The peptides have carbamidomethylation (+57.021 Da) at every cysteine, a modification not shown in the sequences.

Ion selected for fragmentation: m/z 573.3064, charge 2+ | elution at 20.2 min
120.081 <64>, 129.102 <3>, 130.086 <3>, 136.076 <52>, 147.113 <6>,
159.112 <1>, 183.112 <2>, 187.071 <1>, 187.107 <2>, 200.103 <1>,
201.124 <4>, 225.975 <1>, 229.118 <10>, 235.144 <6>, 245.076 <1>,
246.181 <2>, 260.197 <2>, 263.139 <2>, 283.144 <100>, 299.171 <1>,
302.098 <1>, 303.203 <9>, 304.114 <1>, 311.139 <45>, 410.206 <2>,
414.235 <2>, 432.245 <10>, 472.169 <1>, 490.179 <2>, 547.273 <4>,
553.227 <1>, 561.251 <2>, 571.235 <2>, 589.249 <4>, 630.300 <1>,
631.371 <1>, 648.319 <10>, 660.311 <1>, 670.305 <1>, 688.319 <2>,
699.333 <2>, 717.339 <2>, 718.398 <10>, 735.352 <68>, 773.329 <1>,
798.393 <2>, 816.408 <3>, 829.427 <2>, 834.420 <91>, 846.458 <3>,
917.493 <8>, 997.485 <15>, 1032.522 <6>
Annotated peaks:
ion	m/z
y1	147.113
y2	260.197
y5	631.371
y6	718.398
y7	846.458
y8	917.493
y9	1032.522
b2	229.118
b7	773.329
y1-18	129.102
y1-17	130.086
y7-17	829.427
b4-18	410.206
a2	201.124
Call: LDAQSEEIIK
Probability: 0.90
Molecular formula: C49H84N12O19 | Error: +0.6 ppm | Matched intensity: 11% | Backbone bonds with an ion: 8 of 9 | Observed mass: 1144.598 Da | Order not fixed by the main ion series: none
Probable second peptide in the scan: FYVSTDEGVK, charge 2, m/z 572.78; its peaks: y2 246.181, y3 303.203, b2 311.139, y4 432.245, y5 547.273, y6 648.319, y7 735.352, y8 834.420, y9 997.485

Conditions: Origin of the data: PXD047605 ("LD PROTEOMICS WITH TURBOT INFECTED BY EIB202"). Sample: Scophthalmus maximus. Experimental condition: material: liver lipid droplets; time: 48 hours post-injection; treatment: PBS injection (control). Protease used: trypsin. Mass spectrometer Q Exactive HF, fragmentation HCD.